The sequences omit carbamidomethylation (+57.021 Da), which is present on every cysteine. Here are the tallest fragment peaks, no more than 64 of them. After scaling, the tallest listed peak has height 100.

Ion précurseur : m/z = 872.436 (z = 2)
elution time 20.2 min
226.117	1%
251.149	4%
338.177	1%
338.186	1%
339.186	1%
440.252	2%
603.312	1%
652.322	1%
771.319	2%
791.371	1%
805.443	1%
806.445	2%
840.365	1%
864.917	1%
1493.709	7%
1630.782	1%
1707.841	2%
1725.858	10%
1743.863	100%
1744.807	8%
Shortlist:
- IHSPNENFPVDLFSK (very likely)
Elemental formula: C80H118N20O24 | Monoisotopic mass: 1742.8628 Da | Bond coverage: 3 of 14 | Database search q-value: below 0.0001 | Source protein: Peptidase M20 (Amuc_1759, B2UMM1) | Residues the ladder does not order: S3-F8, P9-K15
Interpreted peaks:
* 251.149 = b2
* 805.443 = y7
* 1493.709 = y13
* 1630.782 = y14
* 1743.863 = prec

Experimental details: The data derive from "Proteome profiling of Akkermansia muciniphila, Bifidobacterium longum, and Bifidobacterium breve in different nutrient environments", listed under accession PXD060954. The sample originates from Akkermansia muciniphila ATCC BAA-835. The sample was digested using trypsin. Instrument used: timsTOF Pro.